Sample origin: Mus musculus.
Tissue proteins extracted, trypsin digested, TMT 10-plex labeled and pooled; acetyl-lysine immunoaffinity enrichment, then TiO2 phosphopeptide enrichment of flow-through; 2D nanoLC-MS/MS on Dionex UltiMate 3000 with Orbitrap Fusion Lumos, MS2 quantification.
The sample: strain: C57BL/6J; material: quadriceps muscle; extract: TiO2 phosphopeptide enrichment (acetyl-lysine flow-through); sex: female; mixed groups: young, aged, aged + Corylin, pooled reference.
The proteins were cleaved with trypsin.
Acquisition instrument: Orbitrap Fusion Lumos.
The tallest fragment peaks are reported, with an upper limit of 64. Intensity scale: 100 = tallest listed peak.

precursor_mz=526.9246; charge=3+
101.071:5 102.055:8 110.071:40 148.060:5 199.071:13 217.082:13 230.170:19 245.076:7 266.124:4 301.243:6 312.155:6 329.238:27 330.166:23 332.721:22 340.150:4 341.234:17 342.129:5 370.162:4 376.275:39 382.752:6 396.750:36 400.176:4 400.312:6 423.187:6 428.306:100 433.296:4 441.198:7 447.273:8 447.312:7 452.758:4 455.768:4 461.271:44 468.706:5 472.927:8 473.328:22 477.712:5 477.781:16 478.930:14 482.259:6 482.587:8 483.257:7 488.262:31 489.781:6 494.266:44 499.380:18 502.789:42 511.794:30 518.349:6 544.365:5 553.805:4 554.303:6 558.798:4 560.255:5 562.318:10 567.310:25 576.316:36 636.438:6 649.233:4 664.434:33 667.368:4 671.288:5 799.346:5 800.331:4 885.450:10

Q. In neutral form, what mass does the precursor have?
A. Multiplying (m/z − 1.00728) by 3 gives a neutral mass of 1577.752 Da.

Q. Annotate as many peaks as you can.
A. 148.060: y1 +E, 329.238: b1 +[+229.1629]-V, 428.306: b2 +V, 664.434: b4 +VH, 332.721: b4(2+), 396.750: b5(2+) +Q, 461.271: b6(2+) +E, 511.794: b7(2+) +T, 576.316: b8(2+) +E, 217.082: y2-H3PO4, 330.166: y3-H3PO4, 560.255: y5-H3PO4, 477.712: y8-H3PO4(2+), 452.758: b6-NH3(2+), 502.789: b7-H2O(2+), 567.310: b8-H2O(2+), 667.368: b10-H3PO4(2+), 301.243: a1, 400.312: a2, 499.380: a3, 636.438: a4, 494.266: prec-H3PO4(3+), 266.124: int HQ, 101.071: immonium Q, 102.055: immonium E, 110.071: immonium H, 230.170: cleaved tag

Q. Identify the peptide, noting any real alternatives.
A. [+229.1629]-VVVHQETEIS[+79.9663]E - very likely, 95%; alternatively [+229.1629]-VVVHQET[+79.9663]EISE - long shot, 5%
Positional isomers that this scan does not fully resolve.